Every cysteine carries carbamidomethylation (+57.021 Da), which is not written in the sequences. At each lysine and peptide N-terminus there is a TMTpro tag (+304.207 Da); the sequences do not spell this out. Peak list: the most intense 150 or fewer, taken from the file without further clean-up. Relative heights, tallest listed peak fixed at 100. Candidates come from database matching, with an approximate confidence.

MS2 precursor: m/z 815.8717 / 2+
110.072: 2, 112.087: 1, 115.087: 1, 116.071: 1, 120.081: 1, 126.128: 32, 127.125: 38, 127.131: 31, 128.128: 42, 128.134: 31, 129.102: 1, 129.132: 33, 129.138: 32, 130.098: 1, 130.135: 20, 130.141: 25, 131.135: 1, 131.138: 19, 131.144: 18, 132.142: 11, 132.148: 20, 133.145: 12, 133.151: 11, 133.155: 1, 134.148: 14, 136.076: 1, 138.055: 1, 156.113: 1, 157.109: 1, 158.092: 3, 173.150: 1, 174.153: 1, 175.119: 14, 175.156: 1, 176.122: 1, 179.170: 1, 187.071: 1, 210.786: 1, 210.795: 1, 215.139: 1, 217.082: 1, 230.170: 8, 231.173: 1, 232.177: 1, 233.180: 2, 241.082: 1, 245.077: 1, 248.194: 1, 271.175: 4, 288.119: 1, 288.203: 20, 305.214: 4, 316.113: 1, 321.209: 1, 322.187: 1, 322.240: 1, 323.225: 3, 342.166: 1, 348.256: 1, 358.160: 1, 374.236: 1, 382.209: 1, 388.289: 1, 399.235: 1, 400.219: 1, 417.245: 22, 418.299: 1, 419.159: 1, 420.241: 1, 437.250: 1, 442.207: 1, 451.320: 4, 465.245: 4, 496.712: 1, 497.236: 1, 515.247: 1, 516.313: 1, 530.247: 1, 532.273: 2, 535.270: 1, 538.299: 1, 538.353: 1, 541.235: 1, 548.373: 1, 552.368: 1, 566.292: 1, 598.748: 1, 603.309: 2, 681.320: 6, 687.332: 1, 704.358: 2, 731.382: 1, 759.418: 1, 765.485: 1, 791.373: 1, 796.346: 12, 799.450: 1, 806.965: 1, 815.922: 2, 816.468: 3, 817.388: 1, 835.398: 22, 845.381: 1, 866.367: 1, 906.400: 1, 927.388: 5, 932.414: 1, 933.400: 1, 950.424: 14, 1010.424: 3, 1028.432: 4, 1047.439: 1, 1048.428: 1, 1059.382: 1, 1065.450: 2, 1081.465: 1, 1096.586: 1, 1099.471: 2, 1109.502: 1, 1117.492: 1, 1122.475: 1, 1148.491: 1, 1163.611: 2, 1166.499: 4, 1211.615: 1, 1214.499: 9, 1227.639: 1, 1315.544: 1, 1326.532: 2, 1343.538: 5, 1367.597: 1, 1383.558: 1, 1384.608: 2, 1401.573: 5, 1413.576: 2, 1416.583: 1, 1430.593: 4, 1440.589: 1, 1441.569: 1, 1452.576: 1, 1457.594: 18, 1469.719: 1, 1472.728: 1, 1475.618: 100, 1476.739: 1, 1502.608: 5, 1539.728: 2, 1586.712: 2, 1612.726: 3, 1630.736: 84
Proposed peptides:
1) CTDDMTADELR | 99%
PTMs: only the fixed ones
Molecular formula: C58[13C]7H108N16[15N]2O26S2
Theoretical neutral mass: 1629.7299 Da
Mass error: -0.7 ppm
Share of listed intensity explained: 76%
Protein match: TAR DNA-binding protein 43 (TARDBP, A0A9F2KT91)
Residues: 198-208
Protein's organism: Python bivittatus
Observed mass: 1629.729 Da
Order not fixed by the main ion series: none
Assignments:
175.119 y1
288.203 y2
417.245 y3
532.273 y4
603.309 y5
704.358 y6
835.398 y7
950.424 y8
1065.450 y9
1166.499 y10
465.245 b1
566.292 b2
681.320 b3
796.346 b4
927.388 b5
1028.432 b6
1099.471 b7
1214.499 b8
1343.538 b9
157.109 y1-H2O
158.092 y1-NH3
271.175 y2-NH3
399.235 y3-H2O
400.219 y3-NH3
515.247 y4-NH3
687.332 y6-NH3
932.414 y8-H2O
933.400 y8-NH3
1047.439 y9-H2O
1048.428 y9-NH3
1148.491 y10-H2O
1010.424 b6-H2O
1081.465 b7-H2O
437.250 a1
538.299 a2
1315.544 a9
1630.736 precursor
288.119 internal TAD
316.113 internal ADE
358.160 internal DEL
419.159 internal DMTA
112.087 R-NH3 immonium
305.214 intact tag
126.128 reporter ion
127.125 reporter ion
127.131 reporter ion
128.128 reporter ion
128.134 reporter ion
129.132 reporter ion
129.138 reporter ion
130.135 reporter ion
130.141 reporter ion
131.135 reporter ion
131.138 reporter ion
131.144 reporter ion
132.142 reporter ion
132.148 reporter ion
133.145 reporter ion
133.151 reporter ion
133.155 reporter ion
134.148 reporter ion
176.122 y1 iso1

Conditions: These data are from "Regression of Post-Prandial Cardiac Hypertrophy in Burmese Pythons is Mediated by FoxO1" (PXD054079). The biological source of the sample is Python bivittatus. Recorded for this sample: material: heart ventricle tissue; mixed: pooled feeding timepoints (TMT multiplex). Protein cleavage by trypsin. Analysis was carried out on Q Exactive HF-X. Multiply charged fragments may be listed at their singly charged m/z, since the data were charge-deconvoluted.